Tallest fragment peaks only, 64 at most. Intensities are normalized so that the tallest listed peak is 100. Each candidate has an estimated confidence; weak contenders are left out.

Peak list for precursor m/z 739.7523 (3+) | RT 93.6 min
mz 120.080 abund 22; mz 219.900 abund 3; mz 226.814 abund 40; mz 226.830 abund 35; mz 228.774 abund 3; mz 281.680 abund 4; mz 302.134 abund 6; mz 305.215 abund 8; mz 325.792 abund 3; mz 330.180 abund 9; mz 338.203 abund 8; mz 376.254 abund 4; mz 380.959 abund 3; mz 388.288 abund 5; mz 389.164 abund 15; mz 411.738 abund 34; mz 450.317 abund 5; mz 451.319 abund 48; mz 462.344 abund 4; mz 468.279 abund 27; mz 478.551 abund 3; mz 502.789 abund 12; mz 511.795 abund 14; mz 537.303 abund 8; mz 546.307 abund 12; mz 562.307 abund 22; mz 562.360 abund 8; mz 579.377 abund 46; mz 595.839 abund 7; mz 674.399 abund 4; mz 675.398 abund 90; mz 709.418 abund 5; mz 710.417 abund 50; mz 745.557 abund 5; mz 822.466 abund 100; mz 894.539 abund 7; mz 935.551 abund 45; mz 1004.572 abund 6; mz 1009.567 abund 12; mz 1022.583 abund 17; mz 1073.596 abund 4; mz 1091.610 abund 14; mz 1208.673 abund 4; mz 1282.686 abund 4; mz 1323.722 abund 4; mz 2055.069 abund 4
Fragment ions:
y1+ +K[+304.2071] 451.319
y2+ +Q 579.377
y3+ +M 710.417
y5+ +AL 894.539
y6+ +D 1009.567
y9+ +SSV 1282.686
b1+ +[+304.2071]-A 376.254
b4+ +GEI 675.398
b5+ +F 822.466
b6+ +I 935.551
b7+ +S 1022.583
b9+ +SV 1208.673
y2-NH3++ 281.680
y7-NH3++ 546.307
b7-H2O+ 1004.572
b8-H2O+ 1091.610
internal-SVD 302.134
internal-SSVD 389.164
imm(F) 120.080
whole tag 305.215
Top candidate: [+304.2071]-AGEIFISSVDALMQK[+304.2071] - 0.99
Theoretical neutral mass: 2216.2372 Da
Bond coverage: 10 of 14
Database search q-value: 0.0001
Protein match: Transcription-repair-coupling factor (mfd, Q6MGN1)
Protein positions: 115-129

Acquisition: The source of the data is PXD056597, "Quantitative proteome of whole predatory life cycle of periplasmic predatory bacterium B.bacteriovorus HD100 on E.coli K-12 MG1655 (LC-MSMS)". Species: Bdellovibrio bacteriovorus HD100. Conditions of this sample: strain: HD100 and K-12 MG1655; material: cell pellet; genotype: wild type; medium: Ca/HEPES buffer. Enzymatic digestion was performed using trypsin. MS instrument: Orbitrap Fusion Lumos.